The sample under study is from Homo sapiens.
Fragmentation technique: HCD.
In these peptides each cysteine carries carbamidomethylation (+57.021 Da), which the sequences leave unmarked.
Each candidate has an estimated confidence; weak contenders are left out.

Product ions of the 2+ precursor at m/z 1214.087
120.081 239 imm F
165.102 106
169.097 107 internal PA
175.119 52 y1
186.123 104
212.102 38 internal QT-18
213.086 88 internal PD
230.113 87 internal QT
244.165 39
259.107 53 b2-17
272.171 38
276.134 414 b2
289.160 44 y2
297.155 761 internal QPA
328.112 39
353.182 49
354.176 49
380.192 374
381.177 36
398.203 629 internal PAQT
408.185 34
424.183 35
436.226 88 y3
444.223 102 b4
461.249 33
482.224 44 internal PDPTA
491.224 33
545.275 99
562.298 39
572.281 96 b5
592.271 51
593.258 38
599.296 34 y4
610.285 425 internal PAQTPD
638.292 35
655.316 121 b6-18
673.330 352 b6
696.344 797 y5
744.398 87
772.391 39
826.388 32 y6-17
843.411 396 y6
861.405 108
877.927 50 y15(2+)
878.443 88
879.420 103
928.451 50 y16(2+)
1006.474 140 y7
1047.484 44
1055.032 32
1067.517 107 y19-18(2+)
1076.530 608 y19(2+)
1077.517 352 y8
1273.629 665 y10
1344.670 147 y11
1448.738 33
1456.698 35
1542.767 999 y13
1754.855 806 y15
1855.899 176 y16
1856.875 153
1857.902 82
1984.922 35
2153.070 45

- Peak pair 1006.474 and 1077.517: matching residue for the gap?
  The residue mass of alanine (A) is 71.037, which matches the gap of 71.043.

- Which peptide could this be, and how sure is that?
  FQPAQTPDPTAPVAYFPYFNR (99%)

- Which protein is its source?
  Sedoheptulokinase (SHPK, Q9UHJ6), residues 292 to 312.

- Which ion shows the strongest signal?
  m/z 1542.767 is labelled y13, which refers to the last 13 residues (PTAPVAYFPYFNR), charge 1+.

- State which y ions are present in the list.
  y1, y2, y3, y4, y5, y6, y7, y8, y10, y11, y13, y15, y16 and y19.

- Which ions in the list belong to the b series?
  b2, b4, b5 and b6.